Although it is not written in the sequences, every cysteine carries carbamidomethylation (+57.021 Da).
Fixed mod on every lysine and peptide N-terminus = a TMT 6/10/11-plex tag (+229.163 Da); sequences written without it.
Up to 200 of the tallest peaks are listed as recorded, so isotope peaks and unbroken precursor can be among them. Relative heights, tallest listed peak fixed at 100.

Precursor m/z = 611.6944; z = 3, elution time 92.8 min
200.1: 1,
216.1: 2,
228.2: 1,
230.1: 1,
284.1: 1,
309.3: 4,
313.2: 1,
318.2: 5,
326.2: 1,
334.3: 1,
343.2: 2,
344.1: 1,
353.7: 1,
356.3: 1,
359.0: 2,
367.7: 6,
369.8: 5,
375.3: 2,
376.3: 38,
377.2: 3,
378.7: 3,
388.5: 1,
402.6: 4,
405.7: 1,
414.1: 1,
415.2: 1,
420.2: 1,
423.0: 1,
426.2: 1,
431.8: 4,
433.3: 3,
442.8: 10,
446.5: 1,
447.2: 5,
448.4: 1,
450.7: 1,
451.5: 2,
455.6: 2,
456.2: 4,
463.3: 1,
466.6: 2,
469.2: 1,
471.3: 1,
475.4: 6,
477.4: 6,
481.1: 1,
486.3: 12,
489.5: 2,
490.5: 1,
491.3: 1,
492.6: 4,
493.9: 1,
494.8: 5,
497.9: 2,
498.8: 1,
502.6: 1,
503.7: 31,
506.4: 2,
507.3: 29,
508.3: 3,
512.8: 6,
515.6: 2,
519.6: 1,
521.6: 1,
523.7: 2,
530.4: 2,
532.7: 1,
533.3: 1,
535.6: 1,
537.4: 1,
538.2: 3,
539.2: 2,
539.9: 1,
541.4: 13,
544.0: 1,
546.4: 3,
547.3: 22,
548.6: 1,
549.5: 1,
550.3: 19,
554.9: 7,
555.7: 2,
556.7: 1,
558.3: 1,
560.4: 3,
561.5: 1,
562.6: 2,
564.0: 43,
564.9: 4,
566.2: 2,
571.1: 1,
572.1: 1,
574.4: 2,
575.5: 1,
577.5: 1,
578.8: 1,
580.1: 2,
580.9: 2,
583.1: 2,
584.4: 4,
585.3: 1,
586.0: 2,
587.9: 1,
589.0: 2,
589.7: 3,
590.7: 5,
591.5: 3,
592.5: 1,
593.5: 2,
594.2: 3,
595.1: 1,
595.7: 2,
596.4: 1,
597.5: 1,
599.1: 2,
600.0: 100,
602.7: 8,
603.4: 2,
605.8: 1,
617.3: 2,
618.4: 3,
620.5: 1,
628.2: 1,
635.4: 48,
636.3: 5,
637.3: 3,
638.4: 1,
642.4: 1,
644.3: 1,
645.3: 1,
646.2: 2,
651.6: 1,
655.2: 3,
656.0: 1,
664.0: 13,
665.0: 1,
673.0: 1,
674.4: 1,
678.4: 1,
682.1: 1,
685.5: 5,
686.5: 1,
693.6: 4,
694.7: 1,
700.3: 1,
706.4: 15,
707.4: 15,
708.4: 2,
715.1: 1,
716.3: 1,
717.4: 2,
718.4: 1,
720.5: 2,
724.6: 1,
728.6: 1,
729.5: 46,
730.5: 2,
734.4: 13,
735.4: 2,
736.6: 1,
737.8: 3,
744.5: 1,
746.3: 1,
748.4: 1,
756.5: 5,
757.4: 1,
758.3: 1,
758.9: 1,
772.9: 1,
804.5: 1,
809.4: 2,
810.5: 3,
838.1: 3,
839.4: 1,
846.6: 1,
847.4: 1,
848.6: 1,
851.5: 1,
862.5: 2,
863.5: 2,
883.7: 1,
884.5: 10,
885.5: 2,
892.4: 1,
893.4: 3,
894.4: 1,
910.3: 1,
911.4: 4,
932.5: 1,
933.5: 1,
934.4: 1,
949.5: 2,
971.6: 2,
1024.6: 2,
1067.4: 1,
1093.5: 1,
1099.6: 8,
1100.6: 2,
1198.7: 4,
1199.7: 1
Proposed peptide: LQLTAQSQVQMK
Estimated confidence: very strong
Modifications: only the fixed ones | Monoisotopic mass: 1832.0595 Da | Precursor mass error: +1.0 ppm | Share of listed intensity explained: 50% | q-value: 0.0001 | From protein: Menin (MEN1, O00255) | Residues: 577-588 | Species: Homo sapiens | Precursor neutral mass: 1832.061 Da
Annotated peaks:
376.3,y1
507.3,y2
635.4,y3
734.4,y4
862.5,y5
949.5,y6
475.4,y6^2+
584.4,b3
685.5,b4
756.5,b5
884.5,b6
442.8,b6^2+
971.6,b7
486.3,b7^2+
1099.6,b8
550.3,b8^2+
1198.7,b9
600.0,b9^2+
664.0,b10^2+
729.5,b11^2+
618.4,y3-17
717.4,y4-17
541.4,b8-18^2+
377.2,y1 13C
508.3,y2 13C
585.3,b3 13C
636.3,y3 13C
686.5,b4 13C
718.4,y4-17 13C
735.4,y4 13C
757.4,b5 13C
885.5,b6 13C
1100.6,b8 13C
1199.7,b9 13C

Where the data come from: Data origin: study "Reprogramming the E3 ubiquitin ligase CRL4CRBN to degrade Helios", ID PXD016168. The material is from Homo sapiens. Sample details: run type: fraction series; strain: Jurkat; material: cells; health: T-cell acute lymphoblastic leukemia cell line; time: 4 hours; tmt channels: vehicle (DMSO) x3, ALV1 1 µM, ALV2 1 µM; fraction: 3. The protease used was trypsin. The mass spectrometer used was Orbitrap Fusion Lumos, with CID as the fragmentation method. Low-resolution MS/MS; allow 0.5 m/z on fragment masses.